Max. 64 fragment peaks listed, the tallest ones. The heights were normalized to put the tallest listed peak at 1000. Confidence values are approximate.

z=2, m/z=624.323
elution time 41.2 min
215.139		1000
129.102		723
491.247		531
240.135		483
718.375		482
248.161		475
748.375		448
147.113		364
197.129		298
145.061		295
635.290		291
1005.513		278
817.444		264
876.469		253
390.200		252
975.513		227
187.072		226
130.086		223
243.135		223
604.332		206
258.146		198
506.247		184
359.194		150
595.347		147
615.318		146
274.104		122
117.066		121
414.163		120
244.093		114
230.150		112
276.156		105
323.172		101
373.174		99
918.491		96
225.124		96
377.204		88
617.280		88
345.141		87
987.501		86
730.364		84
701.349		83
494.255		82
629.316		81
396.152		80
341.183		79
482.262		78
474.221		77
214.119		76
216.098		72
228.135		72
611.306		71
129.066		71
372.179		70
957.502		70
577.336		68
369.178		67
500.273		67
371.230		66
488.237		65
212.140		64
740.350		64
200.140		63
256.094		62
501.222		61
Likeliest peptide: EIEKLEEETK
Confidence: confident
Elemental formula: C53H90N12O22
Theoretical neutral mass: 1246.6293 Da
Matched intensity: 57%
Bond coverage: 8 of 9
Organism: Fusobacterium nucleatum
Order not fixed by the main ion series: E1-I2
Peak identities: 147.113 y1, 248.161 y2, 377.204 y3, 506.247 y4, 635.290 y5, 748.375 y6, 876.469 y7, 1005.513 y8, 243.135 b2, 372.179 b3, 500.273 b4, 129.102 y1-H2O, 130.086 y1-NH3, 230.150 y2-H2O, 359.194 y3-H2O, 488.237 y4-H2O, 617.280 y5-H2O, 730.364 y6-H2O, 987.501 y8-H2O, 494.255 y8-H2O(2+), 225.124 b2-H2O, 482.262 b4-H2O, 595.347 b5-H2O, 215.139 a2, 615.318 precursor-H2O(2+), 240.135 int. EK-H2O, 258.146 int. EK, 371.230 int. IEK, 501.222 int. LEEE
Another precursor seems to contribute: SGEGTVNITNEK [z=2] - 145.061 b2, 274.104 b3, 276.156 y2, 390.200 y3, 491.247 y4, 604.332 y5, 718.375 y6, 817.444 y7, 918.491 y8, 975.513 y9

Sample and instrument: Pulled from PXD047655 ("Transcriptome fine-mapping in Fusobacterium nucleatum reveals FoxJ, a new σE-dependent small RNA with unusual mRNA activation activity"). Sample origin: Fusobacterium nucleatum subsp. nucleatum ATCC 23726. Experimental condition: strain: ATCC 23726; material: cells; genome: NZ_CP028109.1. The proteins underwent trypsin digestion. Note that the data were acquired on Orbitrap Fusion with HCD fragmentation.